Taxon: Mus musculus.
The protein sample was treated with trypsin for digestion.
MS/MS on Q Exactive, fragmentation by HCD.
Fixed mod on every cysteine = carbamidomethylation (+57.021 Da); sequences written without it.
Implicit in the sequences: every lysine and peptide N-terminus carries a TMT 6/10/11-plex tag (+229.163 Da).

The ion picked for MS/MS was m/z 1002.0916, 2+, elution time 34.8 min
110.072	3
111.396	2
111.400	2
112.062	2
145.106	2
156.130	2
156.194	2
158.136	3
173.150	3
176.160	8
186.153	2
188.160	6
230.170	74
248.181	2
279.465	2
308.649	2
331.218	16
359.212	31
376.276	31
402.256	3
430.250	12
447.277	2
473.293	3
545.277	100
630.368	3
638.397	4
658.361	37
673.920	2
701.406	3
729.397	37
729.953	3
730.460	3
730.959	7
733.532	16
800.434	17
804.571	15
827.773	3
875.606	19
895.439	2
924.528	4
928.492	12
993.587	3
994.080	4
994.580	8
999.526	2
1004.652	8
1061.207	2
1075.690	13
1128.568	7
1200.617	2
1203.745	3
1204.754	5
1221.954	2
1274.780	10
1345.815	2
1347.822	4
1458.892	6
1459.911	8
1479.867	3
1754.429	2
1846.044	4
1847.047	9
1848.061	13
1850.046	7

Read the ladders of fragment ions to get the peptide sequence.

The uncharged mass of the precursor at m/z 1002.0916 (2+) is 2002.169 Da.

y ions in order from the C-terminus, measured from water plus a proton (19.018):
y1 376.276: +357.258 = K(+229.16)
y2 733.532: +357.256 = K(+229.16)
y3 804.571: +71.039 = A
y4 875.606: +71.035 = A
y5 1004.652: +129.046 = E
y6 1075.690: +71.038 = A
y7 1203.745: +128.055 = Q
y8 1274.780: +71.035 = A
y9 1345.815: +71.035 = A
y10 1458.892: +113.077 = L/I
From: last y ion; to: whole peptide (MH+); difference: 544.28 = tentatively E + W, after taking off the terminal +229.16, order unknown

b series from the N-terminal end, starting value H+ (1.007):
b1 359.212: +358.205 = E with the terminal +229.16
b2 430.250: +71.038 = A
b3 545.277: +115.027 = D
b4 658.361: +113.084 = L/I
b5 729.397: +71.036 = A
b6 800.434: +71.037 = A
b7 928.492: +128.058 = Q
b8 999.526: +71.034 = A
b9 1128.568: +129.042 = E

For the matched peptide, EADLAAQAEAAKK, the calculated mass is 2002.167 Da. Caveat: nothing in these steps tells L from I.

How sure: 0.99
Annotated peaks: 230.170 -> cleaved tag | 331.218 -> a1 | 359.212 -> b1 | 376.276 -> y1 | 402.256 -> a2 | 430.250 -> b2 | 545.277 -> b3 | 630.368 -> a4 | 658.361 -> b4 | 701.406 -> a5 | 729.397 -> b5 | 729.953 -> y10^2 | 730.460 -> y10^2 isotope | 733.532 -> y2 | 800.434 -> b6 | 804.571 -> y3 | 875.606 -> y4 | 928.492 -> b7 | 999.526 -> b8 | 1004.652 -> y5 | 1075.690 -> y6 | 1128.568 -> b9 | 1203.745 -> y7 | 1274.780 -> y8 | 1345.815 -> y9 | 1458.892 -> y10